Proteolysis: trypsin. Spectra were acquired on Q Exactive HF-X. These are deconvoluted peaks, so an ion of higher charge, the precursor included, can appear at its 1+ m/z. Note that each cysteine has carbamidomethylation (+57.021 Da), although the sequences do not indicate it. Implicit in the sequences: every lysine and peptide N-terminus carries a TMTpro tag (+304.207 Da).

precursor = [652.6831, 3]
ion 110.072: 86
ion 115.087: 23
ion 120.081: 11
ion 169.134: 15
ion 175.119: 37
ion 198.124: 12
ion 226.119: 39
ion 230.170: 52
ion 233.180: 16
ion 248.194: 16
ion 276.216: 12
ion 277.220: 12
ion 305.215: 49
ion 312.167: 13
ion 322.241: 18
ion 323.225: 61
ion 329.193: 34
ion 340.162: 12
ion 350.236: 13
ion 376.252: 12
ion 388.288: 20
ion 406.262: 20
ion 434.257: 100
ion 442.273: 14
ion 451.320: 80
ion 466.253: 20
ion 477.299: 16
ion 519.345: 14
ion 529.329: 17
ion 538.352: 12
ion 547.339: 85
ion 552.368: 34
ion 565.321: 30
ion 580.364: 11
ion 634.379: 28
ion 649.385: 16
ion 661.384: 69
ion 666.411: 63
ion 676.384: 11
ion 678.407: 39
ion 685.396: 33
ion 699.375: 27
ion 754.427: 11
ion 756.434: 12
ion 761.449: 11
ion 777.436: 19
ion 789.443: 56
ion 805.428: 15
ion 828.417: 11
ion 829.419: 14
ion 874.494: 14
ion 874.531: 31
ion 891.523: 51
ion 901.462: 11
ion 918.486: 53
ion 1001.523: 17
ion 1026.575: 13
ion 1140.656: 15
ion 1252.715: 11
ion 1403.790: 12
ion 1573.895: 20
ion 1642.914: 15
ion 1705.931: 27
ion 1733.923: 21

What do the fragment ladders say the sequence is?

The precursor appears at m/z 652.6831 with charge 3+; its neutral mass is 1955.027 Da.

Reading the y ions from the C-terminus, with water plus a proton (19.018) as the start:
y1 451.320: +432.302 = K(+304.21)
y2 552.368: +101.048 = T
y3 666.411: +114.043 = N
y5 891.523: +225.112 = a gap that may be P + Q (this step gives no order)
Interval from the last y ion to the full peptide (MH+): 1064.51 = a gap (residues unknown)

b series (read from the N-terminus; start 1.007, a proton):
b1 434.257: +433.250 = E with the terminal +304.21
b2 547.339: +113.082 = L/I
b3 661.384: +114.045 = N
b4 789.443: +128.059 = Q
b5 918.486: +129.043 = E

Joining the ladders at b 918.486 and y 891.523: 147.03 = M(+15.99)

These steps get as far as ELNQEM(+15.99){225.112}NTK, leaving the gaps open. L stands for leucine or isoleucine, which have the same mass.

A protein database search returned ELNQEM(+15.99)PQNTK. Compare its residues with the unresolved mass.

225.112 = PQ (calculated 225.111)
The peptide's calculated mass is 1955.028 Da.

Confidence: 0.99
Marked peaks:
b1	434.257
b2	547.339
y1	451.320
b3	661.384
y3	666.411
b4	789.443
b5	918.486
y5	891.523
whole tag	305.215
y2	552.368
a1	406.262
y4-NH3	777.436
b6-CH4SO	1001.523
b2-H2O	529.329
y3-NH3	649.385
y5-NH3	874.494
a2	519.345
internal PQN	340.162
a4	761.449
b5-NH3	901.462